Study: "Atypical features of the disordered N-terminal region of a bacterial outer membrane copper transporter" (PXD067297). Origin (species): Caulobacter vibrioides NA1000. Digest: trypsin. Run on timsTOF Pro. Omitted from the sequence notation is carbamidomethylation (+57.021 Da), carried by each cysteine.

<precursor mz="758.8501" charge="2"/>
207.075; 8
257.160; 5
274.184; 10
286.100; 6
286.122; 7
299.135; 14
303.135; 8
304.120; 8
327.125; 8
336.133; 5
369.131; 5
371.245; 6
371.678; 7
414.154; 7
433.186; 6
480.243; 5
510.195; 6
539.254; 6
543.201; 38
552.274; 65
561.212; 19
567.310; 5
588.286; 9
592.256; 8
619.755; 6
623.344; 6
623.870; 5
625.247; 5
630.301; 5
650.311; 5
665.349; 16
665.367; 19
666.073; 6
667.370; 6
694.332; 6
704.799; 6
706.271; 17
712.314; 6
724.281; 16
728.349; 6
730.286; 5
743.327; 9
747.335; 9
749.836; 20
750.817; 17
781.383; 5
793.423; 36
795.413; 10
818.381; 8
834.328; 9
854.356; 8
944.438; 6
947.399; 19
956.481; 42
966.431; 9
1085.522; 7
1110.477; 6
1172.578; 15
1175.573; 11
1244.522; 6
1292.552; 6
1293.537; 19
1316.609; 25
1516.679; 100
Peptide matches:
* EAGSSEYQIYDVR, 99%
Mods: none
Monoisotopic mass: 1515.6842 Da
Backbone bonds with an ion: 10 of 12
Organism: Caulobacter vibrioides
Precursor neutral mass: 1515.686 Da
Annotation: 257.160 [y2-NH3], 274.184 [y2], 327.125 [b4-H2O], 414.154 [b5-H2O], 543.201 [b6-H2O], 552.274 [y4], 561.212 [b6], 630.301 [y10(2+)], 665.367 [y5], 694.332 [y12(2+)], 706.271 [b7-H2O], 724.281 [b7], 749.836 [prec-H2O(2+)], 793.423 [y6], 834.328 [b8-H2O], 947.399 [b9-H2O], 956.481 [y7], 1085.522 [y8], 1110.477 [b10-H2O], 1172.578 [y9], 1316.609 [y11]